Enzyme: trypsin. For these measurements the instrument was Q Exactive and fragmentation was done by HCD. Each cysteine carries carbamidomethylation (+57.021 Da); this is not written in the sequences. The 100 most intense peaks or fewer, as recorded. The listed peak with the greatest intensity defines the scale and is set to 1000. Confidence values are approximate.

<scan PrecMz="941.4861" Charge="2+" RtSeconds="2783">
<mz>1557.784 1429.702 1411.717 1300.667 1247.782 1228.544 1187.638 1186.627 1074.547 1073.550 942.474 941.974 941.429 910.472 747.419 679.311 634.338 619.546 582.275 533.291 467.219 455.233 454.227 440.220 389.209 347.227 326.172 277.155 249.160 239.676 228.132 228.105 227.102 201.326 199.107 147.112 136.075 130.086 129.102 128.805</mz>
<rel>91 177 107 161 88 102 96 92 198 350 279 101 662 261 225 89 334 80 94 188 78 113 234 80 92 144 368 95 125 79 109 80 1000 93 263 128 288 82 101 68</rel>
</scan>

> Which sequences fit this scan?
PEVQQNIYYITGESLK - 0.99

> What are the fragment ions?
129.102 [y1-H2O], 130.086 [y1-NH3], 136.075 [Imm-Y], 147.112 [y1], 199.107 [a2], 227.102 [b2], 228.105 [b2 iso1], 228.132 [internal-VQ], 249.160 [internal-IY-CO], 277.155 [internal-IY], 326.172 [b3], 347.227 [y3], 454.227 [b4], 455.233 [b4 iso1], 533.291 [y5], 634.338 [y6], 679.311 [b6-NH3], 747.419 [y7], 910.472 [y8], 1073.550 [y9], 1074.547 [y9 iso1], 1186.627 [y10], 1187.638 [y10 iso1], 1300.667 [y11], 1411.717 [y12-NH3]